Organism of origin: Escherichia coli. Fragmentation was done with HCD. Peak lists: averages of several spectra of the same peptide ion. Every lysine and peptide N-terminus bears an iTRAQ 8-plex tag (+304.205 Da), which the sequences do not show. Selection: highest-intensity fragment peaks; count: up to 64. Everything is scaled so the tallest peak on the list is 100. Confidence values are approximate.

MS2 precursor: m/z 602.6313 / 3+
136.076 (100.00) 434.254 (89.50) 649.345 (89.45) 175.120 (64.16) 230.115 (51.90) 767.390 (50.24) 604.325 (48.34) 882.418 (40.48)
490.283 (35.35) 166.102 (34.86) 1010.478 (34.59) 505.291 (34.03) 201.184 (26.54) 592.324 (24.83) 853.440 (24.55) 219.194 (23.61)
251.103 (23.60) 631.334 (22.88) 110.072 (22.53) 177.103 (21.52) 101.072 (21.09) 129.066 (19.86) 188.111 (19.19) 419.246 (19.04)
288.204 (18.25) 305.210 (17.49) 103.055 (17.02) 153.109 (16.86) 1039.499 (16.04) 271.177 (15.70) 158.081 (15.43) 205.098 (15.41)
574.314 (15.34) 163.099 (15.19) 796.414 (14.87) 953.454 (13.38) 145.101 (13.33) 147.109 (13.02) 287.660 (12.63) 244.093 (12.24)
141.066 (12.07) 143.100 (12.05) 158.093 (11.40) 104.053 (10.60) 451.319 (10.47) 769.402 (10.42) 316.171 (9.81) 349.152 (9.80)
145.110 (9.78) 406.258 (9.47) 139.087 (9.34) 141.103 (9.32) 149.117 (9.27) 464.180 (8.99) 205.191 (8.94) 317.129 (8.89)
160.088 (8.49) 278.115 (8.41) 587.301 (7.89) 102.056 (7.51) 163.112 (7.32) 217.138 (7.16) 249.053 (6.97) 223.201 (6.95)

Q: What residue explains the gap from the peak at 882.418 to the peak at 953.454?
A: The separation is 71.036, consistent with alanine (A) at residue mass 71.037.

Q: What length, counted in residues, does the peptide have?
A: A total of 14 residues.

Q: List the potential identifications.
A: {"EASGFGADYNAMIR": "very strong, 99%"}

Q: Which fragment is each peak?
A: 101.072 -> internal GA-CO; 102.056 -> imm(E); 104.053 -> imm(M); 129.066 -> internal GA; 136.076 -> imm(Y); 158.093 -> y1-NH3; 175.120 -> y1; 177.103 -> internal GF-CO; 205.098 -> internal GF; 244.093 -> internal GAD; 271.177 -> y2-NH3; 278.115 -> internal YN; 288.204 -> y2; 305.210 -> cleaved tag; 316.171 -> internal AMI; 317.129 -> internal NAM; 349.152 -> internal YNA; 406.258 -> a1; 419.246 -> y3; 434.254 -> b1; 464.180 -> internal ADYN; 490.283 -> y4; 505.291 -> b2; 574.314 -> b3-H2O; 587.301 -> y5-NH3; 592.324 -> b3; 604.325 -> y5; 631.334 -> b4-H2O; 649.345 -> b4; 767.390 -> y6; 796.414 -> b5; 853.440 -> b6; 882.418 -> y7; 953.454 -> y8; 1010.478 -> y9; 1039.499 -> b8

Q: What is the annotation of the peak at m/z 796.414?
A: Ion: b5. m/z: 796.414. Corresponds to the first 5 residues (EASGF), charge 1+.

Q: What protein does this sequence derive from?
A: Alanine--tRNA ligase (alaS, P00957), residues 438 to 451.

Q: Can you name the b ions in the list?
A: b1, b2, b3, b4, b5, b6 and b8.